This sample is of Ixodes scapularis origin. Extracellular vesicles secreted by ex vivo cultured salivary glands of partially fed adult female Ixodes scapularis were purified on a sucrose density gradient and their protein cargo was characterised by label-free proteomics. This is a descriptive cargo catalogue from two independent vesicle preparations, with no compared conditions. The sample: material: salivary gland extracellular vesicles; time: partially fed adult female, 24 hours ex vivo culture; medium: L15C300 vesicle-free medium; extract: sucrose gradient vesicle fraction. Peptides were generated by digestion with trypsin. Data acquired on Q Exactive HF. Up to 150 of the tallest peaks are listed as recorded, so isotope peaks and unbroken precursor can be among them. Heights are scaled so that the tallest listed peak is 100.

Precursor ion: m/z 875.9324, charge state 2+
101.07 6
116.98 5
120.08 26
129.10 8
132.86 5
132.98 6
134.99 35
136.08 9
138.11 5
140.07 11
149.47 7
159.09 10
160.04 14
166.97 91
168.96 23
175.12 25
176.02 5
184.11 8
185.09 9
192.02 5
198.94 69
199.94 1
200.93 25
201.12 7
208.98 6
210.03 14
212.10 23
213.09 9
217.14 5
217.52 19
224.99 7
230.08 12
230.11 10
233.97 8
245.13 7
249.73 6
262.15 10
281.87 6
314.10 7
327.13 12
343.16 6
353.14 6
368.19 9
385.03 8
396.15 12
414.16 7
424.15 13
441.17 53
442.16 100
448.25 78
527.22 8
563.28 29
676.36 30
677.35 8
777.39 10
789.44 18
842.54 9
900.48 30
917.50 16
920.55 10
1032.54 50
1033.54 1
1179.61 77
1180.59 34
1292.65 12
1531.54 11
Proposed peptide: QTNDIFDQILDSVSR (99%)
Modifications: none
Elemental formula: C74H119N21O28
Precursor error: -1.8 ppm
Bond coverage: 9 of 14
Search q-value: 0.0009
Protein match: Secreted protein, putative (8034324, B7Q135)
Protein's organism: Ixodes scapularis
Observed mass: 1749.850 Da
Residues the ladder does not order: Q1-T2, N3-I5, D7-Q8, S12-V13
Peak assignments:
ion	m/z
a1	101.07
Imm-F	120.08
y1	175.12
b2-H2O	212.10
b2-NH3	213.09
ND internal	230.08
b2	230.11
y2-NH3	245.13
y2	262.15
b3-NH3	327.13
NDI internal	343.16
b4-H2O	441.17
b4-NH3	442.16
y4	448.25
y5	563.28
y6	676.36
y7	789.44
y8-NH3	900.48
y9	1032.54
y9 13C	1033.54
y10	1179.61